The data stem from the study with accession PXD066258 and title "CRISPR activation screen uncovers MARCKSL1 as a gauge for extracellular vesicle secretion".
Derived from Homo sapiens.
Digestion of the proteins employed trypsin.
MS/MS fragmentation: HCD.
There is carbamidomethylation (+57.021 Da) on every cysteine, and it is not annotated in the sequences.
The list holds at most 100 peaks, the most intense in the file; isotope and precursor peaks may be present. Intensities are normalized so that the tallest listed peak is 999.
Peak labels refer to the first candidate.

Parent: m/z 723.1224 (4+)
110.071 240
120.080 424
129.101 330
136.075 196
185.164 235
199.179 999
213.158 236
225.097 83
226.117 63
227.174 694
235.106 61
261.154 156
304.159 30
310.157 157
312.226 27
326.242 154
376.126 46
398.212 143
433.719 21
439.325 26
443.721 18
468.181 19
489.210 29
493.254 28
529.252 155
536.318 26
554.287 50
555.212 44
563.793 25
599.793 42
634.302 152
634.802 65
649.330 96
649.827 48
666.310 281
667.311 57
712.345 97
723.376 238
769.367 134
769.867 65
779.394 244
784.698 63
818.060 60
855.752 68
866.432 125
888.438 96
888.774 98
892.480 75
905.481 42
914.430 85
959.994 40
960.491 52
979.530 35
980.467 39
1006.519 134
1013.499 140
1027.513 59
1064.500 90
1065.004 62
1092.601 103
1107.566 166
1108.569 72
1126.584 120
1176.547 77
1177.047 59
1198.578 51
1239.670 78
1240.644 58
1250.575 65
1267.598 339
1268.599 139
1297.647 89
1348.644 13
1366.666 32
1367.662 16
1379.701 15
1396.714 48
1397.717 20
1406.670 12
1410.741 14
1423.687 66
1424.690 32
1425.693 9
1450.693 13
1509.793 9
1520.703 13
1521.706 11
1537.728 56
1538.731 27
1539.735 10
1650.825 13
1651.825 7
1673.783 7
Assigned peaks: 261.154 [y2 +NK]; 398.212 [y3 +H]; 529.252 [y4 +M]; 666.310 [y5 +H]; 779.394 [y6 +I]; 892.480 [y7 +I]; 1006.519 [y8 +N]; 1107.566 [y9 +T]; 554.287 [y9(2+)]; 1267.598 [y10 +C]; 634.302 [y10(2+)]; 1366.666 [y11 +V]; 1423.687 [y12 +G]; 712.345 [y12(2+)]; 1537.728 [y13 +N]; 769.367 [y13(2+)]; 1650.825 [y14 +L]; 1064.500 [y18(2+)]; 1176.547 [y20(2+) +SH]; 784.698 [y20(3+)]; 888.438 [y23(3+) +VLV]; 227.174 [b2 +IL]; 326.242 [b3 +V]; 439.325 [b4 +L]; 1092.601 [b10]; 1239.670 [b11 +F]; 129.101 [y1-H2O]; 1250.575 [y10-NH3]; 1348.644 [y11-H2O]; 1406.670 [y12-NH3]; 1520.703 [y13-NH3]; 1379.701 [y24-H2O(2+)]; 199.179 [a2]; 185.164 [LV-CO internal]; 213.158 [LV internal]; 225.097 [SH internal]; 312.226 [VLV internal]; 376.126 [CTN internal]; 468.181 [HSQD internal]; 489.210 [CTNI internal]; 110.071 [imm. H]; 120.080 [imm. F]; 634.802 [y10(2+)+i]; 667.311 [y5+i]; 769.867 [y13(2+)+i]; 888.774 [y23(3+)+i]; 1065.004 [y18(2+)+i]; 1108.569 [y9+i]; 1177.047 [y20(2+)+i]; 1268.599 [y10+i]; 1367.662 [y11+i]; 1424.690 [y12+i]; 1425.693 [y12+2i]; 1521.706 [y13-NH3+i]; 1538.731 [y13+i]; 1539.735 [y13+2i]; 1651.825 [y14+i]
Assignment: ILVLVSHSQDFLNGVCTNIIHMHNK
How sure: confident
Elemental formula: C127H205N37O36S2
Calculated mass: 2888.4789 Da
Precursor mass error: -6.4 ppm
Explained intensity: 76%
Cleavages seen: 19 of 24
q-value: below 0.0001
Protein: ATP-binding cassette sub-family F member 2 (ABCF2, Q9UG63)
Residues: 277-301
Organism: Homo sapiens
Order taken from the database: S6-H7, S8-D10, N24-K25